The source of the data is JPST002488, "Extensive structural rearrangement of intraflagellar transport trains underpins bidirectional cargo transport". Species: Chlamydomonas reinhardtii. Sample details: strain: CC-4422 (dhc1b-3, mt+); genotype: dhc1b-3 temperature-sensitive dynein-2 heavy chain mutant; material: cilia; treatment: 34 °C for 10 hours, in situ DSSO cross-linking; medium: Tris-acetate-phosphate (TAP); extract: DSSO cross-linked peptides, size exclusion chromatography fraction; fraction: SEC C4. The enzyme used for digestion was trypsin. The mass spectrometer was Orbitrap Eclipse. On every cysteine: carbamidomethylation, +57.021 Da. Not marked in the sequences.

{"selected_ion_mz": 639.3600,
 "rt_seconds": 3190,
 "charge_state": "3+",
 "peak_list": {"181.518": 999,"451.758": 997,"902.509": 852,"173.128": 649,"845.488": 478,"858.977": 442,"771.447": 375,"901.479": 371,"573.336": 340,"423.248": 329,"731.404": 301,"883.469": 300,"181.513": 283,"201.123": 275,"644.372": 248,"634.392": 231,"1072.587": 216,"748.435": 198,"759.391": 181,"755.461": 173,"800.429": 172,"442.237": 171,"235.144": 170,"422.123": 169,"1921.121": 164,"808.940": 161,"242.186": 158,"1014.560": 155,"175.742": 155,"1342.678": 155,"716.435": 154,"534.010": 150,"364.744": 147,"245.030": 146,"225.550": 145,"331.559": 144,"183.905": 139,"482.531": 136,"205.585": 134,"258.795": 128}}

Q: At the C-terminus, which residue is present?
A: Lysine [K].

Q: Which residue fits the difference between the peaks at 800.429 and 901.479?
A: Between the peaks lies a gap of 101.050, matching threonine (T), for which the residue mass is 101.048.

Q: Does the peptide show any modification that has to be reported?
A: No, none to report.

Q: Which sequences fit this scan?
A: TVVLHSYTIGPNFQVLK (confidence 99%)

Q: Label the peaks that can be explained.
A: 173.13: a2, 201.12: b2, 242.19: y2-H2O, 423.25: y7²⁺, 442.24: b8-H2O²⁺, 451.76: y8²⁺, 634.39: y5, 731.40: y6-NH3, 748.44: y6, 800.43: b7, 808.94: y14²⁺, 845.49: y7, 883.47: b8-H2O, 901.48: b8, 902.51: y8, 1014.56: b9

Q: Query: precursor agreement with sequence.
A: The theoretical m/z is 639.3595, which gives an error of +0.7 ppm.